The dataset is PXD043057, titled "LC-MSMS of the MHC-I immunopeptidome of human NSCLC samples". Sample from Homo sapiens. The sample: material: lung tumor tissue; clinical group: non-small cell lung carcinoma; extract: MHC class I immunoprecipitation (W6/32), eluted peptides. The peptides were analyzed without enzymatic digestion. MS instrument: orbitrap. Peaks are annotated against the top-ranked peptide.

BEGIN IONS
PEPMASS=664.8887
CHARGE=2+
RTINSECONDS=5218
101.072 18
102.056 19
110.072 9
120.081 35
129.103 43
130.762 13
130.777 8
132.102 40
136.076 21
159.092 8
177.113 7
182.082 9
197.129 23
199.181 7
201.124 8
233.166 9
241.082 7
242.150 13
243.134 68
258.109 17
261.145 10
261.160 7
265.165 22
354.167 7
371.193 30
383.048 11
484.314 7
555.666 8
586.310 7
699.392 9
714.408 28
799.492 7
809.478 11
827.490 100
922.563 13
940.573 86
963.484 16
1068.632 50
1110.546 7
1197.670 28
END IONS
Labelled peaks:
132.10  y1 +I
261.15  y2 +E
484.31  b4
714.41  b6 +TE
827.49  b7 +L
940.57  b8 +L
1068.63  b9 +Q
1197.67  b10 +E
243.13  y2-H2O
371.19  y3-H2O
809.48  b7-H2O
922.56  b8-H2O
799.49  a7
242.15  LQ internal
258.11  QE internal
101.07  immonium Q
102.06  immonium E
Leading candidate: KLLETELLQEI
Probability correct: 99%
Chemical formula: C60H105N13O20; Calculated mass: 1327.7599 Da; Precursor mass error: +2.2 ppm; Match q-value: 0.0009; Protein match: E3 ubiquitin-protein ligase DTX3L (DTX3L, Q8TDB6); Residues: 386-396; Precursor neutral mass: 1327.763 Da; Order not fixed by the main ion series: K1-E4, T5-E6